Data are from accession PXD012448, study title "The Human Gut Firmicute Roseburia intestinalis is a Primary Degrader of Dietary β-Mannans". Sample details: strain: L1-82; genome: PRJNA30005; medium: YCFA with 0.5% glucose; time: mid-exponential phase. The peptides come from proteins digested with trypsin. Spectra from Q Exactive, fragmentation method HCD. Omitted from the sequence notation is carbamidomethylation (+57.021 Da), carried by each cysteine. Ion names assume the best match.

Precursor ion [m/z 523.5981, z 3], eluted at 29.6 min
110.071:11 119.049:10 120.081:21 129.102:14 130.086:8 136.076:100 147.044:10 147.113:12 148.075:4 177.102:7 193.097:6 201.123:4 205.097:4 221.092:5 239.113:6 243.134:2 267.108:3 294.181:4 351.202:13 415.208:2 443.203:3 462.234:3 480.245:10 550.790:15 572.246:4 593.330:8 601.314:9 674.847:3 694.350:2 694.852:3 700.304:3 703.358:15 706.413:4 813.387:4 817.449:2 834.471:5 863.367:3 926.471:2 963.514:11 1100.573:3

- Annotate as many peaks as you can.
    110.071 Imm-H
  120.081 Imm-F
  129.102 y(1)-H2O
  130.086 y(1)-NH3
  136.076 Imm-Y
  147.113 y(1)
  177.102 internal GF-CO
  193.097 a(2)
  205.097 internal GF
  221.092 b(2)
  239.113 internal TH
  243.134 internal IE
  267.108 internal HE
  294.181 y(2)
  351.202 y(3)
  443.203 internal GFTH
  462.234 y(4)-H2O
  480.245 y(4)
  550.790 y(9)++
  593.330 y(5)
  601.314 y(10)++
  674.847 y(11)++
  694.350 y(12)-H2O++
  694.852 y(12)-NH3++
  703.358 y(12)++
  706.413 y(6)
  817.449 y(7)-NH3
  834.471 y(7)
  863.367 b(7)
  963.514 y(8)
  1100.573 y(9)

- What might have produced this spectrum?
    YGFTHEQIIEGFK, 0.99

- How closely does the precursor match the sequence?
  Referenced to the computed m/z of 523.5963, the error is +3.4 ppm.

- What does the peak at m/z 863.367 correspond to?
  m/z 863.367, ion b(7), the first 7 residues (YGFTHEQ), charge 1+.

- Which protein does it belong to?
  Diaminopimelate decarboxylase (lysA, A0AAQ2U997), residues 163 to 175; it is shared, with other genes numbering 1.